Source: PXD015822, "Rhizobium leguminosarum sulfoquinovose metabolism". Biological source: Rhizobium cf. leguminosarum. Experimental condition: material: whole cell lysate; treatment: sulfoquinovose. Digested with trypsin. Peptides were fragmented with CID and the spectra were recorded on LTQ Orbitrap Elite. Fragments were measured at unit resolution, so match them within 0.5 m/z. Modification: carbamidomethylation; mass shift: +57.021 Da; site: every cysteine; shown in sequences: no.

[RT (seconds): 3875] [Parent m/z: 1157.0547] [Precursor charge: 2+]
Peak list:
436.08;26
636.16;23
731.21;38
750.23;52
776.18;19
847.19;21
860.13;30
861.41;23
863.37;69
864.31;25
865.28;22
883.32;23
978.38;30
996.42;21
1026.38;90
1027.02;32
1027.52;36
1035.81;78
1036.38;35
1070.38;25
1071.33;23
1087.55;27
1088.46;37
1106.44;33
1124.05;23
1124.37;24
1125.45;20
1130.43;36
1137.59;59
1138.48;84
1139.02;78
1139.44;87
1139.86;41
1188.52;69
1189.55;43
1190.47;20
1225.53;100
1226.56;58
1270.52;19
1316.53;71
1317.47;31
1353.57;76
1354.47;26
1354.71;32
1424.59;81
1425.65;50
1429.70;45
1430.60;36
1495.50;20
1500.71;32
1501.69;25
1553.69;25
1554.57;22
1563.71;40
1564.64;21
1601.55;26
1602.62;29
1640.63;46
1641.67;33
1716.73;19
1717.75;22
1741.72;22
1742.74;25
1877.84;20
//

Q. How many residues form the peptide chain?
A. The peptide has 22 residues.

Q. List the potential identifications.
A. IETGGNTSEAQAQYLNTVMSAK, probability 0.99

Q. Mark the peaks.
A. {"1225.53": "y11+", "1026.38": "y9+", "1424.59": "y13+", "1035.81": "y20++", "1353.57": "y12+", "863.37": "y8+", "1226.56": "y11+ isotope", "750.23": "y7+", "1425.65": "y13+ isotope", "1640.63": "y15+", "1563.71": "b15+", "1088.46": "b11+", "1641.67": "y15+ isotope", "1354.47": "y12+ isotope", "436.08": "y4+", "1553.69": "y14+", "1742.74": "y16+ isotope", "1070.38": "b11-H2O+", "864.31": "y8+ isotope", "636.16": "y6+", "861.41": "a9+", "1741.72": "y16+", "1554.57": "y14+ isotope", "1564.64": "b15+ isotope", "1877.84": "b18+", "1270.52": "b13-NH3+"}

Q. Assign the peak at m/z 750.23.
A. m/z 750.23 = y7+; the last 7 residues (NTVMSAK), charge 1+.

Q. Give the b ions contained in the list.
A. b11, b15 and b18.

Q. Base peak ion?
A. m/z 1225.53 is identified as y11+, representing the last 11 residues (AQYLNTVMSAK), charge 1+.